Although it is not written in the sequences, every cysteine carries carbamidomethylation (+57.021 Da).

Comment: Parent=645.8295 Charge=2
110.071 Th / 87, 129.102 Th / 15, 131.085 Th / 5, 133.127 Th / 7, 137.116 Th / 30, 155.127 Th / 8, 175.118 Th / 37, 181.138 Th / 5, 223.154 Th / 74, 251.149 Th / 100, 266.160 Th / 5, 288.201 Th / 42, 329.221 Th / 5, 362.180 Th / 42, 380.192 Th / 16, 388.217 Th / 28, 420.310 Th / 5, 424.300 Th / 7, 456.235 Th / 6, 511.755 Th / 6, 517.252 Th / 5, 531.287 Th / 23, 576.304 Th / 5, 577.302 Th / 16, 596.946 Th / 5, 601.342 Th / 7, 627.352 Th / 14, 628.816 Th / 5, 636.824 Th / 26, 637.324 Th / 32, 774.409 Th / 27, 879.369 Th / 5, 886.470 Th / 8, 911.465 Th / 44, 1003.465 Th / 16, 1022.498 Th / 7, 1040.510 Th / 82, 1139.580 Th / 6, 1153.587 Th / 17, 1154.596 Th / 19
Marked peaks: [(110.071, "H immonium"), (175.118, "y1"), (223.154, "a2"), (251.149, "b2"), (266.160, "int. HK"), (288.201, "y2"), (362.180, "b3-H2O"), (380.192, "b3"), (456.235, "y7++"), (511.755, "y8-H2O++"), (517.252, "b4"), (531.287, "y4"), (577.302, "y9++"), (636.824, "parent-H2O++"), (637.324, "parent-NH3++"), (774.409, "y6"), (911.465, "y7"), (1003.465, "b8"), (1022.498, "y8-H2O"), (1040.510, "y8"), (1153.587, "y9"), (1154.596, "y9 13C")]
Best hit: HLEHKDNELR, probability 99%
Mods: none | Chemical formula: C54H87N19O18 | Calculated monoisotopic mass: 1289.6476 Da | Mass error: -2.5 ppm | Intensity explained: 81% | Bond coverage: 7 of 9 | Protein match: Structural maintenance of chromosomes protein 5 (SMC5, Q8IY18) | Position in protein: 682-691 | Species: Homo sapiens

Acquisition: Sample source (organism): Homo sapiens. Recorded for this sample: extract: whole proteome; method: triplex SILAC (light/medium/heavy), basic reversed-phase fractionation, Q Exactive; silac mix: light lenalidomide 1 uM, medium lenalidomide 10 uM, heavy DMSO; fraction: 07. The proteins underwent trypsin digestion. Ions fragmented via HCD.